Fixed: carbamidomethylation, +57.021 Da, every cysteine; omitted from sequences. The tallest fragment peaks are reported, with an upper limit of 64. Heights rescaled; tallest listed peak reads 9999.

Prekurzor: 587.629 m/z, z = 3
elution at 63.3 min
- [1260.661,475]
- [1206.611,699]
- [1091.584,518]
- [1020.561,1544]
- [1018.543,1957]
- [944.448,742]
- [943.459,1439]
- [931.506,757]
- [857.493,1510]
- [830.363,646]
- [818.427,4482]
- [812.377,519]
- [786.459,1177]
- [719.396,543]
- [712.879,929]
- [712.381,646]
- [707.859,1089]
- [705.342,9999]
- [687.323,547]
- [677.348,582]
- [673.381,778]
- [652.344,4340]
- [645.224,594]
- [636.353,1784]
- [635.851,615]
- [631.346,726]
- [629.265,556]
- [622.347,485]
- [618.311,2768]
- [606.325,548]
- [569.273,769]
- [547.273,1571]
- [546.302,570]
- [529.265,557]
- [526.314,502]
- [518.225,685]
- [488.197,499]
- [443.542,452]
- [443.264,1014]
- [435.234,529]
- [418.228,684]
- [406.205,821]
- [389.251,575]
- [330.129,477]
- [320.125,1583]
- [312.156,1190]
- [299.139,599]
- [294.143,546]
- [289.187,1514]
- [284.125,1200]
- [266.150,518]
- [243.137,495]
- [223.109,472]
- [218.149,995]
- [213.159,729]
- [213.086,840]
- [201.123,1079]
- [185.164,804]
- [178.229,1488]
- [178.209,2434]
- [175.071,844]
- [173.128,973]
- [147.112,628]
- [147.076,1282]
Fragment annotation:
y7	705.342
y8	818.427
y6	618.311
y10	1018.543
b3-H2O	320.125
y5	547.273
y3	289.187
b7	943.459
a2	147.076
y2-NH3	201.123
K[+114.0429]SL internal	443.264
y2	218.149
y12++ M+1	712.879
b2	175.071
YYK[+114.0429] internal	569.273
y9	931.506
y4	418.228
y12++	712.381
b6	830.363
y1	147.112
y5-H2O	529.265
YK[+114.0429]SL internal	606.325
y7-H2O	687.323
AEE internal	330.129
y11	1260.661
Potential peptides:
1) SSYYK[+114.0429]SLLSAEEAAK (confidence 0.99)
Molecular formula: C77H121N19O28
Matched intensity: 52%
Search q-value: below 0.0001
From protein: Staphylococcal nuclease domain-containing protein 1 (SND1, Q7KZF4)
Position in protein: 637-651
Taxon: Homo sapiens
Residues the ladder does not order: none

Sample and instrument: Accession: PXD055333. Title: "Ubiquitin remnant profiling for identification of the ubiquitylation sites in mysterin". The origin of the sample is Homo sapiens. HEK293T lysates trypsin-digested; K-ε-GG ubiquitin remnant peptides enriched (PTMScan kit); EASY-nLC 1200 C18 120-min gradient; Orbitrap Fusion Lumos DDA, HCD 30%. Conditions of this sample: strain: HEK293T; material: cells; genotype: mysterin RZ finger mutant (H4509A) overexpression; extract: K-ε-GG ubiquitin remnant peptide enrichment. The peptides result from digestion with trypsin. Instrument: Orbitrap Fusion Lumos; fragmentation: HCD.